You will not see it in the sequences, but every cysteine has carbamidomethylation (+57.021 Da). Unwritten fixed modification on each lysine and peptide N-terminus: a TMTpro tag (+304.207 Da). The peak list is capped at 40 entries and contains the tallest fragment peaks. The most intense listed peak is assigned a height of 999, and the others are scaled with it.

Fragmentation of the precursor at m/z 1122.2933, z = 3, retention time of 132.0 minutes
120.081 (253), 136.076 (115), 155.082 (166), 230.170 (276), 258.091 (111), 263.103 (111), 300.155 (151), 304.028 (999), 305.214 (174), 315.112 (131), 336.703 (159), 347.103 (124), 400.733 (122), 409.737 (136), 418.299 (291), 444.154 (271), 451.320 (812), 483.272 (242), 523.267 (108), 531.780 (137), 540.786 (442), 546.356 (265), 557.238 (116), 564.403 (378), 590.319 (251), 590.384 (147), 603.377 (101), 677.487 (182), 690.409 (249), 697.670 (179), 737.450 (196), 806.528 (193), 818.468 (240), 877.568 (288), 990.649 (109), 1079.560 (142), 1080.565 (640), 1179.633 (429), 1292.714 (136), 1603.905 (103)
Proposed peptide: LQGSQFDVILADAVGPCGELLAELLK (99%)
Mods: only the fixed ones | Calculated monoisotopic mass: 3363.8609 Da | Share of listed intensity explained: 62% | Source protein: UDP-glucuronosyltransferase 2B1 (Ugt2b1, P09875) | Position in protein: 141-166 | Protein's organism: Rattus norvegicus | Order not fixed by the main ion series: F6-D7, L10-V14, G15-L20
Fragment assignments: y1 451.320, y2 564.403, y3 677.487, y4 806.528, y5 877.568, y6 990.649, y12 1603.905, b1 418.299, b2 546.356, b3 603.377, b4 690.409, b5 818.468, b7 1080.565, b8 1179.633, b9 1292.714, internal GP 155.082, internal PC 258.091, internal FD 263.103, internal LAD 300.155, internal GPC 315.112, internal CGE 347.103, internal PCGE 444.154, internal PCGEL 557.238, imm F 120.081, intact tag 305.214

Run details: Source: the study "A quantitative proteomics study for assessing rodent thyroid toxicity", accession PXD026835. The sample is from Rattus norvegicus. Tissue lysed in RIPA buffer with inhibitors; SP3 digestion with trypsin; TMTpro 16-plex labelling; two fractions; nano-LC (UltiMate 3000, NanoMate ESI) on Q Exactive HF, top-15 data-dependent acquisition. Experimental condition: strain: Wistar (RjHan:WI), male; material: liver; fraction: 1. The peptides result from digestion with trypsin. Which instrument and fragmentation? Q Exactive HF and HCD.